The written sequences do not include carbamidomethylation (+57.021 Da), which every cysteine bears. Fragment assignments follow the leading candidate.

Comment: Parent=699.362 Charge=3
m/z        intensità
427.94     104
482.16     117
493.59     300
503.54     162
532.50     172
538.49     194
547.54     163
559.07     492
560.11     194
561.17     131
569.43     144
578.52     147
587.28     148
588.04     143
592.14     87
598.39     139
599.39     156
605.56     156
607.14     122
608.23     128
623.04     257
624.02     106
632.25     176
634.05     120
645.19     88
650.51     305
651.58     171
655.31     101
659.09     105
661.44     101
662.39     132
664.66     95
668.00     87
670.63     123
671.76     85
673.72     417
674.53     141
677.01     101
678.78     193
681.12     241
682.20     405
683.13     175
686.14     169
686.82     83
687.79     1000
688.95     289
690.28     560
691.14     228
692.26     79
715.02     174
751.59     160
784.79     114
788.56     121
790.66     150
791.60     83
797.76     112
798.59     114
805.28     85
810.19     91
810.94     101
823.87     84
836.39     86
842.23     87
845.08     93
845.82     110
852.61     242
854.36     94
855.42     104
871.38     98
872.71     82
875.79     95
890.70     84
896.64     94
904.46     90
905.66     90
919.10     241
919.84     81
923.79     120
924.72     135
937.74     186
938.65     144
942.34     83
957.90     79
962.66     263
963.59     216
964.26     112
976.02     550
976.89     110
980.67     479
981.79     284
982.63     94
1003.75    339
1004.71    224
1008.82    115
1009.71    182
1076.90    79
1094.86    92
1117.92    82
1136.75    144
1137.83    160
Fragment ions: y4 503.54 | y10^2+ 547.54 | b10^2+ 559.07 | b12^2+ 623.04 | y5 650.51 | y5 M+1 651.58 | b13^2+ 673.72 | y13-H2O^2+ 682.20 | y6 751.59 | b15^2+ 797.76 | y7 852.61 | b8 890.70 | b17^2+ 919.10 | y9 980.67 | y9 M+1 981.79 | b9 1003.75 | b9 M+1 1004.71 | y10-NH3 1076.90
Interpretation: DRPFVTSSIIGATTM[Oxidation]DQLK
Assignment confidence: secure
Competing matches: none found
Modified residues: oxidation on M15
Calculated mass: 2095.0620 Da
Matched intensity: 27%
Bond coverage: 8 of 18
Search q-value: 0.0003
Taxon: Selaginella moellendorffii
Observed mass: 2095.064 Da
Residues whose order the peaks leave open: D1-S8, G11-A12, D16-Q17, L18-K19

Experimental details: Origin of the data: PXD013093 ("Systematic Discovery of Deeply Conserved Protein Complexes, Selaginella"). organism=Selaginella moellendorffii. The sample: run type: fraction series; material: green tissue; extract: native protein extract, size exclusion chromatography; fraction: SEC fraction 30. Peptides were generated by digestion with trypsin. MS used: Orbitrap Fusion Lumos. Expect fragment mass errors of up to 0.5 m/z.